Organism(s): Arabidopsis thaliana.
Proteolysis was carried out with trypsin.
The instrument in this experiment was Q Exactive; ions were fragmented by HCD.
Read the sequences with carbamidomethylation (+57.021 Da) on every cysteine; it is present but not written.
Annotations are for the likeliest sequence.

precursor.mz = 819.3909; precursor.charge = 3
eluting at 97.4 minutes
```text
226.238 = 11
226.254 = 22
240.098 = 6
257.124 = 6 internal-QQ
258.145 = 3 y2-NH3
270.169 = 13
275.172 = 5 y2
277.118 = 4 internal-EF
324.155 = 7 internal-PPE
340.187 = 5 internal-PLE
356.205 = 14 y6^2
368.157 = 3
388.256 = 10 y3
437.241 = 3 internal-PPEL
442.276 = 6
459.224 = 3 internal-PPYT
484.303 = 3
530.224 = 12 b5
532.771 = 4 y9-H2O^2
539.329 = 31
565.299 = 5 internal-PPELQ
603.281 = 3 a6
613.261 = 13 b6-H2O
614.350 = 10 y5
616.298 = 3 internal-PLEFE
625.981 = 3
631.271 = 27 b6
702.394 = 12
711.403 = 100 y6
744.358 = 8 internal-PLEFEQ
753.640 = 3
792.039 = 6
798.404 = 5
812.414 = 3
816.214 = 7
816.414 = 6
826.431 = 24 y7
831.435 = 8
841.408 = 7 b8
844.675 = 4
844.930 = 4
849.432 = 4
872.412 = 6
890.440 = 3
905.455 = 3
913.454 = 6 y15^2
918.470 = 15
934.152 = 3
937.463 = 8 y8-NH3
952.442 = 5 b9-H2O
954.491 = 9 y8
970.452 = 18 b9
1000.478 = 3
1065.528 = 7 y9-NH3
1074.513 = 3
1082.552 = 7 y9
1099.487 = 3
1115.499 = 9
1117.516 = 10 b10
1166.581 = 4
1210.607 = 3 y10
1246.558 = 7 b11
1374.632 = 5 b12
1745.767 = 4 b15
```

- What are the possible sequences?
  N(+0.98)GPPYTPLEFEQQQDPPELQK [98%]

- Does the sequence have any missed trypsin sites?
  No, none.

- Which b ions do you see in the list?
  b5, b6, b8, b9, b10, b11, b12 and b15.

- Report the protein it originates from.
  GBF-interacting protein 1 N-terminal domain-containing protein (Q9LVK1), residues 530 to 550; it is shared, with other genes numbering 4.

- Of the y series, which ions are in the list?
  y2, y3, y5, y6, y7, y8, y9, y10 and y15.